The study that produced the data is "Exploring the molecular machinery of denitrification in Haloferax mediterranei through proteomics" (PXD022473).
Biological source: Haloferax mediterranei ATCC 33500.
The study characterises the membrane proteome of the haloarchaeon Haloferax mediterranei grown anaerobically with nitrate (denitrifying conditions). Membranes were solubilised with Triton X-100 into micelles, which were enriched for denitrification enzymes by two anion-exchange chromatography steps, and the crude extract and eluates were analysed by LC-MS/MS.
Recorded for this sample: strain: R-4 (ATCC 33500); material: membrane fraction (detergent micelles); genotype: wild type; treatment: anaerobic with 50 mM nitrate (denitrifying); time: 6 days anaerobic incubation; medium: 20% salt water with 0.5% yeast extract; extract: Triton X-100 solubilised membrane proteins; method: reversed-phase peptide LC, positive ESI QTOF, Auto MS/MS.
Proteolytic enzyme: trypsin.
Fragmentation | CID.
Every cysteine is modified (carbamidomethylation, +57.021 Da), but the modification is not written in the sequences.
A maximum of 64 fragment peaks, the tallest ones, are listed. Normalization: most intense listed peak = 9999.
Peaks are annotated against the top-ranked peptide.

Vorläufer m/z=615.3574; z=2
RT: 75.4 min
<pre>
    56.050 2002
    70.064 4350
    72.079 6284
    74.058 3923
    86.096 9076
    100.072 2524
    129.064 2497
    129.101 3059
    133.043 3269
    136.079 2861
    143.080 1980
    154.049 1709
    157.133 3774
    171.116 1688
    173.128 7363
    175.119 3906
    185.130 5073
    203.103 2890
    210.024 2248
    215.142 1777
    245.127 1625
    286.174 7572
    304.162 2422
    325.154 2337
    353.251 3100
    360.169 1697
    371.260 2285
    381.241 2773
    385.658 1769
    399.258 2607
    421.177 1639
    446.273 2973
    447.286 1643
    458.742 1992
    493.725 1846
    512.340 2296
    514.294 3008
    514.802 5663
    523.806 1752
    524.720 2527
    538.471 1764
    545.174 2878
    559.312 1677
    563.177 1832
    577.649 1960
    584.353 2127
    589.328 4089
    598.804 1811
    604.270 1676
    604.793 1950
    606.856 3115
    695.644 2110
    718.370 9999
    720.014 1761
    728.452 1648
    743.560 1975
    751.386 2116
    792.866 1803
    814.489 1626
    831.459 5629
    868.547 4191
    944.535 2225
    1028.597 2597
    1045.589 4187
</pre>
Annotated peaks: 718.370 y6, 86.096 imm(L/I), 286.174 b3, 831.459 y7, 185.130 b2, 1045.589 y9, 589.328 y5, 175.119 y1, 157.133 a2, 514.294 y9-18(2+), 399.258 b4, 304.162 y2, 512.340 b5, 944.535 y8
Top hit: LATLIETIAER (prob. 0.99)
Monoisotopic mass: 1228.7027 Da
Share of listed intensity explained: 34%
Cleavages seen: 7 of 10
Protein match: Iron transporter (iucA, I3R9H0)
Neutral mass: 1228.700 Da
Order not fixed by the main ion series: L1-A2, T7-A9